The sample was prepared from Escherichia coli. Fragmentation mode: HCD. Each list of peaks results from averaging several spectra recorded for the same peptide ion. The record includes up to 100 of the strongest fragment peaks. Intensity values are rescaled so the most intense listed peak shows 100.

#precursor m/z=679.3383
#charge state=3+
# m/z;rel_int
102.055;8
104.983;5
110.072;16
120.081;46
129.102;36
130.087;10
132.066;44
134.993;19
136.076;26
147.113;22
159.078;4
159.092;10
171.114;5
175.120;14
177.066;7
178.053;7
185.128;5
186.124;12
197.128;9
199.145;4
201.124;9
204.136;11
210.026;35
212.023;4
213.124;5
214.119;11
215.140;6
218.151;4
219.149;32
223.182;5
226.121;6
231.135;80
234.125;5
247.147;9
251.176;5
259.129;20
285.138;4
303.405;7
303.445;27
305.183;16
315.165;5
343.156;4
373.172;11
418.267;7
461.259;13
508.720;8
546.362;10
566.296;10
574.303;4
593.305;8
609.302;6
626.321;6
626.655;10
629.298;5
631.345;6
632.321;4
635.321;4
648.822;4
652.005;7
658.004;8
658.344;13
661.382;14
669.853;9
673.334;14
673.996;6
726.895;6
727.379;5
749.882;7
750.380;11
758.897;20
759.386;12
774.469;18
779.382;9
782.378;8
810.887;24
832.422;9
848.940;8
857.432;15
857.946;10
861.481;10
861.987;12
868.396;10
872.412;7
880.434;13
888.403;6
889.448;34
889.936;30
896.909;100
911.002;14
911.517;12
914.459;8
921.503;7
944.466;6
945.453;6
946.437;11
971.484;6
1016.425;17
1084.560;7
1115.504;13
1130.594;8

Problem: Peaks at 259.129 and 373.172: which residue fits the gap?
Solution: Between the peaks lies a gap of 114.043, matching asparagine (N), for which the residue mass is 114.043.

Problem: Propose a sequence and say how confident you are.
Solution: (cm)-TVNFHTEEVM(ox)LDKITGK (prob. 0.99)

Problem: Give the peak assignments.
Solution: 102.055 -> immonium E, 110.072 -> immonium H, 120.081 -> immonium F, 129.102 -> y_1-H2O, 130.087 -> y_1-NH3, 132.066 -> a_1, 147.113 -> y_1, 159.078 -> internal-TG, 186.124 -> y_2-H2O, 197.128 -> internal-IT-H2O, 201.124 -> y_4-NH3 2+, 204.136 -> y_2, 214.119 -> internal-VN, 215.140 -> internal-IT, 231.135 -> a_2, 259.129 -> b_2, 285.138 -> internal-FH, 305.183 -> y_3, 373.172 -> b_3, 418.267 -> y_4, 461.259 -> y_8 2+, 508.720 -> b_8 2+, 546.362 -> y_5, 593.305 -> y_15 3+, 626.321 -> y_16 3+, 626.655 -> y_16 3+ isotope, 658.004 -> prec-CH4SO 3+, 658.344 -> prec-CH4SO 3+ isotope, 661.382 -> y_6, 673.334 -> prec-H2O 3+, 749.882 -> y_13-H2O 2+, 750.380 -> y_13-NH3 2+, 774.469 -> y_7, 832.422 -> y_14 2+, 880.434 -> y_15-H2O 2+, 889.448 -> y_15 2+, 889.936 -> y_15 2+ isotope, 921.503 -> y_8, 945.453 -> b_16 2+, 1016.425 -> b_8, 1115.504 -> b_9